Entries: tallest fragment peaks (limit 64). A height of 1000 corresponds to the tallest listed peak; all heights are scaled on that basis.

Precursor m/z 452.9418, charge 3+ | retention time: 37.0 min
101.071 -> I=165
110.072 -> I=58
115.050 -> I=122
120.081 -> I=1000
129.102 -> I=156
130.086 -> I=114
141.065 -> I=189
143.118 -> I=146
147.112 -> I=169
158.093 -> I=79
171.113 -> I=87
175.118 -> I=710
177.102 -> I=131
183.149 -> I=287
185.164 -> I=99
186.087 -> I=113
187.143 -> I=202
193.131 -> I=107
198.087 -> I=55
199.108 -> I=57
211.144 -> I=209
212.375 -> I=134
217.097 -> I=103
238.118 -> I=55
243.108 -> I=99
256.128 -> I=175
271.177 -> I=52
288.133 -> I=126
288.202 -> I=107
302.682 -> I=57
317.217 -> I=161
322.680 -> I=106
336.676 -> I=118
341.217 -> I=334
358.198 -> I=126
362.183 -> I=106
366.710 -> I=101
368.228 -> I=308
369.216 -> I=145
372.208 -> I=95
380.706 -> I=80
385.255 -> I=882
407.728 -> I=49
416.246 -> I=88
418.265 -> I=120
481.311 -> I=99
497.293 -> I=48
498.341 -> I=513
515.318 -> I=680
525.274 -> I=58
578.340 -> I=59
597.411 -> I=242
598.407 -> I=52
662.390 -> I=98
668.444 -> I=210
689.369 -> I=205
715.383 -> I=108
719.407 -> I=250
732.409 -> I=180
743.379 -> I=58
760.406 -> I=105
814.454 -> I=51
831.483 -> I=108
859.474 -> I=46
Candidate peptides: {"KREFQAVLPIR": "99%"}
Precursor error: -0.1 ppm; Matched intensity: 55%; Bonds covered: 6 of 10; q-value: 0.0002; Residues whose order the peaks leave open: K1-Q5
Annotation:
101.071 -> I=165 (imm(Q))
110.072 -> I=58 (?)
115.050 -> I=122 (?)
120.081 -> I=1000 (imm(F))
129.102 -> I=156 (?)
130.086 -> I=114 (?)
141.065 -> I=189 (?)
143.118 -> I=146 (int(AV-CO))
147.112 -> I=169 (?)
158.093 -> I=79 (y1-NH3)
171.113 -> I=87 (int(AV))
175.118 -> I=710 (y1)
177.102 -> I=131 (?)
183.149 -> I=287 (int(LP-CO))
185.164 -> I=99 (?)
186.087 -> I=113 (?)
187.143 -> I=202 (?)
193.131 -> I=107 (y3²⁺)
198.087 -> I=55 (?)
199.108 -> I=57 (?)
211.144 -> I=209 (int(LP))
212.375 -> I=134 (?)
217.097 -> I=103 (?)
238.118 -> I=55 (?)
243.108 -> I=99 (?)
256.128 -> I=175 (?)
271.177 -> I=52 (y2-NH3)
288.133 -> I=126 (?)
288.202 -> I=107 (y2)
302.682 -> I=57 (?)
317.217 -> I=161 (?)
322.680 -> I=106 (?)
336.676 -> I=118 (b5-NH3²⁺)
341.217 -> I=334 (?)
358.198 -> I=126 (?)
362.183 -> I=106 (?)
366.710 -> I=101 (?)
368.228 -> I=308 (y3-NH3)
369.216 -> I=145 (?)
372.208 -> I=95 (?)
380.706 -> I=80 (b6²⁺)
385.255 -> I=882 (y3)
407.728 -> I=49 (?)
416.246 -> I=88 (?)
418.265 -> I=120 (?)
481.311 -> I=99 (y4-NH3)
497.293 -> I=48 (?)
498.341 -> I=513 (y4)
515.318 -> I=680 (?)
525.274 -> I=58 (?)
578.340 -> I=59 (?)
597.411 -> I=242 (y5)
598.407 -> I=52 (?)
662.390 -> I=98 (?)
668.444 -> I=210 (y6)
689.369 -> I=205 (b5)
715.383 -> I=108 (?)
719.407 -> I=250 (?)
732.409 -> I=180 (a6)
743.379 -> I=58 (b6-NH3)
760.406 -> I=105 (b6)
814.454 -> I=51 (?)
831.483 -> I=108 (a7)
859.474 -> I=46 (b7)
Probable second peptide in the scan: GGAGFPTGIK/2 at m/z 452.75, with 115.050 b2, 147.112 y1, 186.087 b3, 243.108 b4, 317.217 y3, 418.265 y4, 515.318 y5, 662.390 y6, 719.407 y7

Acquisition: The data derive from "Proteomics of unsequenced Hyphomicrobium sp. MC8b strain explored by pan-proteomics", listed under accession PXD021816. The material is from Hyphomicrobium sp. MC8b. The sample: strain: MC8b; material: cells; medium: mineral minimal medium; time: exponential phase; genome: PRJEB40967. enzyme=trypsin. Data acquired on Q Exactive HF.